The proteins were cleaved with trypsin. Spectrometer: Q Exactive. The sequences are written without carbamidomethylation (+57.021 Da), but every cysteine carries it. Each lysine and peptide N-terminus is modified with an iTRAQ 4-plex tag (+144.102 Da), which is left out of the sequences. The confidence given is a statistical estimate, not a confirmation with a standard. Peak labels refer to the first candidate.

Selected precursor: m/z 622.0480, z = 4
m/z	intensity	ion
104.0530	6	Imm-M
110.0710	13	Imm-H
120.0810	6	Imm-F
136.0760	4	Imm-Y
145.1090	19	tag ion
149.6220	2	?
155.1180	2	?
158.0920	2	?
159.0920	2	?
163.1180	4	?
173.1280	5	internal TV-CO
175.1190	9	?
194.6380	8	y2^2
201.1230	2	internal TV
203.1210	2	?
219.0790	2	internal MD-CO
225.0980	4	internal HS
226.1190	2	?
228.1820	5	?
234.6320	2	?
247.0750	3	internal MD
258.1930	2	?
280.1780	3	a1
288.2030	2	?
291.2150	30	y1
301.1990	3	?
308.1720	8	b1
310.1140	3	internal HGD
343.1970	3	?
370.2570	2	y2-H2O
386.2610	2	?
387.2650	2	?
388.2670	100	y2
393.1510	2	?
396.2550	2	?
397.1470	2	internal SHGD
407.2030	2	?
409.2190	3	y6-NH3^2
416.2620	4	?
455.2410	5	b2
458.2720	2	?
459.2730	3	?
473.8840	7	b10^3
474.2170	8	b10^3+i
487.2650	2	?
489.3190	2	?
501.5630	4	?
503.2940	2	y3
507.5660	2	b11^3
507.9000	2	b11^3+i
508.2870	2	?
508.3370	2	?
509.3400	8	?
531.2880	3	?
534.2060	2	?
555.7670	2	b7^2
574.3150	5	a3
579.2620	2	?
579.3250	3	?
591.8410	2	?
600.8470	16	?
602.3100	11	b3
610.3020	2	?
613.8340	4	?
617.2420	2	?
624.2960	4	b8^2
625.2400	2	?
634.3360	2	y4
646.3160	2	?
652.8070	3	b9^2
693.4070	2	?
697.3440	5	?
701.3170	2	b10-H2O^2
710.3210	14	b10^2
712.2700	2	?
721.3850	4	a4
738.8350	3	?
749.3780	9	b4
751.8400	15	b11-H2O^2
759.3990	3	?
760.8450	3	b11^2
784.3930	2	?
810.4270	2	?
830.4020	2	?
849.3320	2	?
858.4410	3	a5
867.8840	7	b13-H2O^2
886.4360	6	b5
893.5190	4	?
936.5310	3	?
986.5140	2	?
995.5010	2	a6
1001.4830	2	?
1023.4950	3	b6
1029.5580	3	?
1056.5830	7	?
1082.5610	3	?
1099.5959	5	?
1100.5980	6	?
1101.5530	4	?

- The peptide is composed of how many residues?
  Peptide length = 18 residues.

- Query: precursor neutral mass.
  From (m/z − 1.00728) × 4 we get 2484.163 Da.

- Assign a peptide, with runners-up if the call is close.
  YFFFHHSHGDTMTVMDPK
Certainty: secure

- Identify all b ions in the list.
  b1, b2, b3, b4, b5, b6, b7, b8, b9, b10 and b11.

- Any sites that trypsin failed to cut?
  Zero.

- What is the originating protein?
  Carboxypeptidase Q (Cpq, Q9WVJ3), residues 427 to 444.

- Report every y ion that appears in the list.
  y1, y2, y3 and y4.